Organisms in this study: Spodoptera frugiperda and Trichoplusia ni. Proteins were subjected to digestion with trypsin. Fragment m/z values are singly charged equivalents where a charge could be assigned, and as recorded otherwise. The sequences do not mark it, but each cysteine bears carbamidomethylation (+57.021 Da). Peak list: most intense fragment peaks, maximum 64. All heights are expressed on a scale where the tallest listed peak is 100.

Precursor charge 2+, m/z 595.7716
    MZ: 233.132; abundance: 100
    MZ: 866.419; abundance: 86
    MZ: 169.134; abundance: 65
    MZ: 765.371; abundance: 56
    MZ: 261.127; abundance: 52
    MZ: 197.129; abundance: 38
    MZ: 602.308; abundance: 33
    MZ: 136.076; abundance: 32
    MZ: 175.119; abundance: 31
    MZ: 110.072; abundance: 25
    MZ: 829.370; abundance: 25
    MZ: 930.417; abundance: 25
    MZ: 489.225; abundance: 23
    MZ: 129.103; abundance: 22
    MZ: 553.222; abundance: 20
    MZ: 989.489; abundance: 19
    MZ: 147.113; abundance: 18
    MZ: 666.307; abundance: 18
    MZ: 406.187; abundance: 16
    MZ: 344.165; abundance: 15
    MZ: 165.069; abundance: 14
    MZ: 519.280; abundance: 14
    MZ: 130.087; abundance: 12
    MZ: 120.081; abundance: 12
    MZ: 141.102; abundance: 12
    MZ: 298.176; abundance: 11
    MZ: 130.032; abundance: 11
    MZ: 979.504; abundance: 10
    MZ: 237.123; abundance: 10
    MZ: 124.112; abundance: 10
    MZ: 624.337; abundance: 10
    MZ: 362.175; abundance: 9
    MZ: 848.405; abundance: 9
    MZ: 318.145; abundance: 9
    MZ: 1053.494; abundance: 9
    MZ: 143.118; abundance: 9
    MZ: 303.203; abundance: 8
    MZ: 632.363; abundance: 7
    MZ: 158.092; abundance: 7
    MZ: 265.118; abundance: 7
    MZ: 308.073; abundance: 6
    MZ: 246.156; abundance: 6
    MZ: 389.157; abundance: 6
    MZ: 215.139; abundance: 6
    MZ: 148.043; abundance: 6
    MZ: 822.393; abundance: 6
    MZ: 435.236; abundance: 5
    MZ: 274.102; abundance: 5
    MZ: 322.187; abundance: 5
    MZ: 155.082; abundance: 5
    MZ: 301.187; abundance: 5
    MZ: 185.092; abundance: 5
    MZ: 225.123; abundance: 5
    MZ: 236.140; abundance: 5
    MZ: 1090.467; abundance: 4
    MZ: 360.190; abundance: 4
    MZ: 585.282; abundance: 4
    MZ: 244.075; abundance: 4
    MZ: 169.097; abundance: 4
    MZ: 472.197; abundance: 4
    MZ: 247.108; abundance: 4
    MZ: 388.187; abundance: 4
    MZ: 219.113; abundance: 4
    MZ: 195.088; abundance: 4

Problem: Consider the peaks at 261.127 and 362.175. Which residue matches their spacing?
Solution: Measured gap 101.048 versus residue mass 101.048: a match to threonine (T).

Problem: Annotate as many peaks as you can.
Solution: 233.132: a2, 866.419: y7-CH4SO, 765.371: y6-CH4SO, 261.127: b2, 197.129: b2-CH4SO, 602.308: y5-CH4SO, 136.076: Imm-Y, 175.119: y1, 829.370: y6, 930.417: y7, 489.225: y4-CH4SO, 553.222: y4, 666.307: y5, 406.187: y3, 344.165: b3-H2O, 298.176: b3-CH4SO, 979.504: y8-CH4SO, 362.175: b3, 158.092: y1-NH3, 246.156: y2, 389.157: y3-NH3

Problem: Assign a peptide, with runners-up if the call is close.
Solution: M(+15.99)LTYLM(+15.99)CAR (secure, 99%)

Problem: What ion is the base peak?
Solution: m/z 233.132 is a2: the first 2 residues (ML), charge 1+, minus CO.

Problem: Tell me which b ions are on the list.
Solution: b2 and b3.